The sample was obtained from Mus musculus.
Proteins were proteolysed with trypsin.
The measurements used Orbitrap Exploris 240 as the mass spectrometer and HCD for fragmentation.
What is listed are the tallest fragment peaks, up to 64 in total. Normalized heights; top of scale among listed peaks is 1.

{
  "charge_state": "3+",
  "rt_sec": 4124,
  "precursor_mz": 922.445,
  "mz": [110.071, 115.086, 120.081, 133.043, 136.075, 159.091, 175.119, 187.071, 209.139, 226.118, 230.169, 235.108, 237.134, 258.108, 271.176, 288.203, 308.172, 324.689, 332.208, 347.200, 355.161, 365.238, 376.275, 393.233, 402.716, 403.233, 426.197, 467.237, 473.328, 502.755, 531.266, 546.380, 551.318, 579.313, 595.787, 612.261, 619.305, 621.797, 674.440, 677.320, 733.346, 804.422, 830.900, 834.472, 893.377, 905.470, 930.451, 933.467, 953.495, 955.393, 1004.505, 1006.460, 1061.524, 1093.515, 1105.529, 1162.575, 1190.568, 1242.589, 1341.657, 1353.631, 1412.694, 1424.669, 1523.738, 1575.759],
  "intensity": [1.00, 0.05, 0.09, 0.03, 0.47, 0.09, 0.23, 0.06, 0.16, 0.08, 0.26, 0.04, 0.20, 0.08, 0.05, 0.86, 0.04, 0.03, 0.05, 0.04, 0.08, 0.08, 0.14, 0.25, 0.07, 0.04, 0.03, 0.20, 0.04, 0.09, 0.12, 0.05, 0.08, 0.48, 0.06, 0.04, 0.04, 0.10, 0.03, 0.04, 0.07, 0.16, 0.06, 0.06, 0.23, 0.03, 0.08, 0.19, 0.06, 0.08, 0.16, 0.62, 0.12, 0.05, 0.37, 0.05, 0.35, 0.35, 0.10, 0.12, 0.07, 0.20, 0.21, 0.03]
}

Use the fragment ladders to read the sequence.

Precursor m/z = 922.445, charge = 3+, neutral mass = 2764.313 Da.

The y series goes from the C-terminus, and its starting value is water plus a proton (19.018):
y1 175.119: +156.101 = R
y2 288.203: +113.084 = L/I
y3 403.233: +115.030 = D
y5 619.305: +216.072 = possibly D + T, or E + S (order not shown)
y6 733.346: +114.041 = N
y7 893.377: +160.031 = C(+57.02)
y8 1006.460: +113.083 = L/I
y9 1105.529: +99.069 = V
y10 1242.589: +137.060 = H
y11 1341.657: +99.068 = V
y12 1412.694: +71.037 = A
y13 1575.759: +163.065 = Y
How far from the last y ion to MH+? 1189.56 = residues not identified by this step

b ladder, starting at 1.007 for a proton, read from the N-terminus:
b1 393.233: +392.226 = Y with the terminal +229.16
b2 579.313: +186.080 = W
b4 804.422: +225.109 = possibly P + Q (order not shown)
b5 933.467: +129.045 = E
b6 1004.505: +71.038 = A
b7 1061.524: +57.019 = G
b8 1190.568: +129.044 = E
b9 1353.631: +163.063 = Y
b10 1424.669: +71.038 = A
b11 1523.738: +99.069 = V

From these steps alone: (tmt)-YW<225.109>EAGEYAVHVLC(cam)N<216.072>DLR. L is written for L/I.

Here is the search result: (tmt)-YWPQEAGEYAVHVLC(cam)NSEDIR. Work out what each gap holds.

225.109 Da is PQ, whose residues add up to 225.111.
216.072 Da is SE, whose residues add up to 216.075.
Calculated mass 2764.312 Da; observed 2764.313 Da.

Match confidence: 99%
Annotation: y1 +R 175.119, y2 +I 288.203, y3 +D 403.233, y5 +SE 619.305, y6 +N 733.346, y7 +C(cam) 893.377, y8 +L 1006.460, y9 +V 1105.529, y10 +H 1242.589, y10²⁺ 621.797, y11 +V 1341.657, y12 +A 1412.694, y13 +Y 1575.759, b1 +(tmt)-Y 393.233, b2 +W 579.313, b4 +PQ 804.422, b5 +E 933.467, b6 +A 1004.505, b7 +G 1061.524, b8 +E 1190.568, b9 +Y 1353.631, b10 +A 1424.669, b11 +V 1523.738, b12²⁺ +H 830.900, y2-NH3 271.176, a1 365.238, a2 551.318, a5 905.470, a8 1162.575, GE internal 187.071, VH-CO internal 209.139, PQ internal 226.118, YA internal 235.108, VH internal 237.134, QE internal 258.108, AVH internal 308.172, PQE internal 355.161, PQEA internal 426.197, PQEAGE internal 612.261, Imm-H 110.071, Imm-C(cam) 133.043, Imm-Y 136.075, Imm-W 159.091, whole tag 230.169